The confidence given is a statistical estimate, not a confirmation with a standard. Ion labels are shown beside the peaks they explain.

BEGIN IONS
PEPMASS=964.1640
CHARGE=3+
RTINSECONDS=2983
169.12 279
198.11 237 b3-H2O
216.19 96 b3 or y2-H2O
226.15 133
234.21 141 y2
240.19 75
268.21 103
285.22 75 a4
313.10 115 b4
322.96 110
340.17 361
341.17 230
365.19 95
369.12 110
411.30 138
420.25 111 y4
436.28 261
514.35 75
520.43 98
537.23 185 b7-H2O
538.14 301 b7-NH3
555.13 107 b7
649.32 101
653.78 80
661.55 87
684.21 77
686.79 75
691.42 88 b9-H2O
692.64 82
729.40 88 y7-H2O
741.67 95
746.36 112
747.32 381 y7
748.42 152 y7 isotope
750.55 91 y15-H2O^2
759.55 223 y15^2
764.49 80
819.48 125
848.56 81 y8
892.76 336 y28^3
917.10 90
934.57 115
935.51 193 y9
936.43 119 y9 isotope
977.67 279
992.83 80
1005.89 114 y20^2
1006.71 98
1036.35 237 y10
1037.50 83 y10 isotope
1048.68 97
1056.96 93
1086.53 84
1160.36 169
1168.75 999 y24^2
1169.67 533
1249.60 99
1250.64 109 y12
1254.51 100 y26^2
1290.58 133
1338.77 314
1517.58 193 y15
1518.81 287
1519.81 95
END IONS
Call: GSAPAGNPGATGPPLKPAVTLTSTPTQ[Deamidated]GESK (80%)

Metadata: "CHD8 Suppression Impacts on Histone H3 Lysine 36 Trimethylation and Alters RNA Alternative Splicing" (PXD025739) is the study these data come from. This sample is of Homo sapiens origin. Conditions of this sample: strain: iPSC-derived neural progenitor line GM8330-8; material: nuclear fraction; treatment: CHD8 immunoprecipitation (antibody NB100-60418, C-terminal); extract: co-immunoprecipitate, in-gel trypsin digest. Protease for the digest: trypsin. Instrument = Orbitrap Fusion; fragmentation = HCD. The fragment scans are low resolution (about ±0.5 m/z).